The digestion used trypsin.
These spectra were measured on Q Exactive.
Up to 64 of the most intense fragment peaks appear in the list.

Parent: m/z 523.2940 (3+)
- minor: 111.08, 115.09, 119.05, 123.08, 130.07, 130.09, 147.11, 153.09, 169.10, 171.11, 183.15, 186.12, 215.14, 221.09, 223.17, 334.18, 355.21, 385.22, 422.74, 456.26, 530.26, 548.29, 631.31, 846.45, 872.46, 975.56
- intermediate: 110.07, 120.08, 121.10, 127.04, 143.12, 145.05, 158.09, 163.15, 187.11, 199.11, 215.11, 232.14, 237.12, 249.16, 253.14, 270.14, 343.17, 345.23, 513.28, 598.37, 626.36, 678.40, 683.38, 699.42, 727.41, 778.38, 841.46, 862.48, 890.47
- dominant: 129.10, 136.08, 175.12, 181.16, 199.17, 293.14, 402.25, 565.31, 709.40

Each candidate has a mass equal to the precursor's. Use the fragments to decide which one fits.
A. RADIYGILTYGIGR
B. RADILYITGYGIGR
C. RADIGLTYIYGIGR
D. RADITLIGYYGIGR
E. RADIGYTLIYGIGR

C, which is RADIGLTYIYGIGR. A count of matched b and y ions gives 7 for A, 7 for B, 13 for C, 7 for D and 10 for E.

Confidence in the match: 99%
Identified fragments: Imm-Y (136.08) | internal IG-CO (143.12) | y1-NH3 (158.09) | internal IG (171.11) | y1 (175.12) | y2-NH3 (215.11) | internal LT (215.14) | internal YG (221.09) | y2 (232.14) | internal IYG (334.18) | b3 (343.17) | y3 (345.23) | b7-H2O 2+ (355.21) | y4-NH3 (385.22) | y4 (402.25) | b4 (456.26) | b5 (513.28) | y5-NH3 (548.29) | y5 (565.31) | a6 (598.37) | b6 (626.36) | y6 (678.40) | a7 (699.42) | b7-H2O (709.40) | b7 (727.41) | y7 (841.46) | a8 (862.48) | b8-H2O (872.46) | b8 (890.47)